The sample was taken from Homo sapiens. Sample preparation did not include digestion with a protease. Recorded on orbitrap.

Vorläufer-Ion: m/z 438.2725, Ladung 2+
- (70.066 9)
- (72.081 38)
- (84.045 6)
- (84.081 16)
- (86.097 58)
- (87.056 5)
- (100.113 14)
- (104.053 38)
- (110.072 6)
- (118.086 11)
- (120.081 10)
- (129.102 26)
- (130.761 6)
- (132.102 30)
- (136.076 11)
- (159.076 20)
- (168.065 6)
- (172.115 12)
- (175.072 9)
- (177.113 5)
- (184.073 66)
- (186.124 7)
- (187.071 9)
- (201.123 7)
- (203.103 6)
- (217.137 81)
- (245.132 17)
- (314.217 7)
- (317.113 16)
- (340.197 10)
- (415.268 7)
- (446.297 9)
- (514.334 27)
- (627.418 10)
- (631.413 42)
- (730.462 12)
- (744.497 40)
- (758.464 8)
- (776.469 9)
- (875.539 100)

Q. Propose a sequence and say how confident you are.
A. MLGKKTVV (confidence 0.98)

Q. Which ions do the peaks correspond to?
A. imm(V) 72.08 | imm(K-NH3) 84.08 | imm(L/I) 86.10 | imm(M) 104.05 | y(1) 118.09 | internal-GK 186.12 | internal-TV 201.12 | a(2) 217.14 | b(2) 245.13 | internal-GKK 314.22 | internal-GKKT 415.27 | y(4) 446.30 | y(6) 631.41 | a(7) 730.46 | y(7) 744.50 | b(7) 758.46 | prec 875.54

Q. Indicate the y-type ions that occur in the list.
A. y1, y4, y6 and y7.

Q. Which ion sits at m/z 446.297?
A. m/z: 446.297 | Ion: y(4) | Description: the last 4 residues (KTVV), charge 1+